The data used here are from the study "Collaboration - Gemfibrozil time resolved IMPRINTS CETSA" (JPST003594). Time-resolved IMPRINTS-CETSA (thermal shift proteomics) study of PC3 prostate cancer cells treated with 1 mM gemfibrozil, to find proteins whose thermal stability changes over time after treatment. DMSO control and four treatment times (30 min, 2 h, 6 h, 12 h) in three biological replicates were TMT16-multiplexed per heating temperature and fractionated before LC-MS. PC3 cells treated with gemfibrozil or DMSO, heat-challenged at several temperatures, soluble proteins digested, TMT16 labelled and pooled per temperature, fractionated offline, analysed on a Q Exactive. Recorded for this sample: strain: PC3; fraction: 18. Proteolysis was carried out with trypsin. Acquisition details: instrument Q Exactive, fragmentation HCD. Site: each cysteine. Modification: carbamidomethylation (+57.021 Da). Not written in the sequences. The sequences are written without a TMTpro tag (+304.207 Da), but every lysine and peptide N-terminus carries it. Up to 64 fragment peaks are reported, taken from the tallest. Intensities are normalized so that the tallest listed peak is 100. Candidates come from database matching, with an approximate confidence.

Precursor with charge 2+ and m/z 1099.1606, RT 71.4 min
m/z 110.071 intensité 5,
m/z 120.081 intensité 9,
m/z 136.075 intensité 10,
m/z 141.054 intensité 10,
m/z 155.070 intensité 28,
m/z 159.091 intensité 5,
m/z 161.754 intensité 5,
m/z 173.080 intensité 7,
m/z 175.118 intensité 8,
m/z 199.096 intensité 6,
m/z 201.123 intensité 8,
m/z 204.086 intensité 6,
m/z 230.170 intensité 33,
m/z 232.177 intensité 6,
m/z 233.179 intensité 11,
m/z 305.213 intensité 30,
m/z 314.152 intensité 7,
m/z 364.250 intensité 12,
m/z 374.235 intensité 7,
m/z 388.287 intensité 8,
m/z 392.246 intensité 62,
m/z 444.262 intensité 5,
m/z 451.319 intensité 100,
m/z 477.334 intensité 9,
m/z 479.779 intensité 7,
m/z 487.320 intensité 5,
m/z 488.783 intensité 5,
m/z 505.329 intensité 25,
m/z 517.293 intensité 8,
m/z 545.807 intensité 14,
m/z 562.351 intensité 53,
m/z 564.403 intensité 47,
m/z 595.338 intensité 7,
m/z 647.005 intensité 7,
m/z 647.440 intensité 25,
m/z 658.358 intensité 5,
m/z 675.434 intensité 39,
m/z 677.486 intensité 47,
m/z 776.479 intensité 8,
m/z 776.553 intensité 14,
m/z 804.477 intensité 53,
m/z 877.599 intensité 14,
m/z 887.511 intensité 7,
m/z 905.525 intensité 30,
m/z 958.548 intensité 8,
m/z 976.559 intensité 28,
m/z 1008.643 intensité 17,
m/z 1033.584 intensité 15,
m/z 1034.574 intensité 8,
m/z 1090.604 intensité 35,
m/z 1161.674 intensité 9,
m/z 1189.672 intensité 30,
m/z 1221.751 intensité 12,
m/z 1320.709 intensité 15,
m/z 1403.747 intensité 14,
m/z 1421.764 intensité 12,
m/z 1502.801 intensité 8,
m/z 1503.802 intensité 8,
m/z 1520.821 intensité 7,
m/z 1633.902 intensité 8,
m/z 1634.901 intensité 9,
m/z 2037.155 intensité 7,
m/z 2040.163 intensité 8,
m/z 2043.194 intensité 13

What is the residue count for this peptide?
The peptide has 16 residues.

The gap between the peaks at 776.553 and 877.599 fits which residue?
The interval measures 101.046 and matches threonine (T), residue mass 101.048.

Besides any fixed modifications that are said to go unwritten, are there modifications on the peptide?
No reportable modification.

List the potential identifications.
SLGIETAGGVMTVLIK
Assignment confidence: 99%

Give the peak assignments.
451.319: y1
392.246: b1
562.351: b3
804.477: b5
564.403: y2
677.486: y3
675.434: b4
1090.604: b9
905.525: b6
305.213: cleaved tag
1189.672: b10
976.559: b7
505.329: b2
647.440: a4
1008.643: y6
1320.709: b11
1033.584: b8
776.553: y4
877.599: y5
1403.747: b12-H2O
364.250: a1
1421.764: b12
1221.751: y9
1634.901: b14+i
477.334: a2
1161.674: a10
958.548: b7-H2O
1633.902: b14
776.479: a5
201.123: TV internal
887.511: b6-H2O
1520.821: b13
487.320: b2-H2O

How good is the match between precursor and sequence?
The computed m/z is 1099.1597; the error is therefore +0.8 ppm.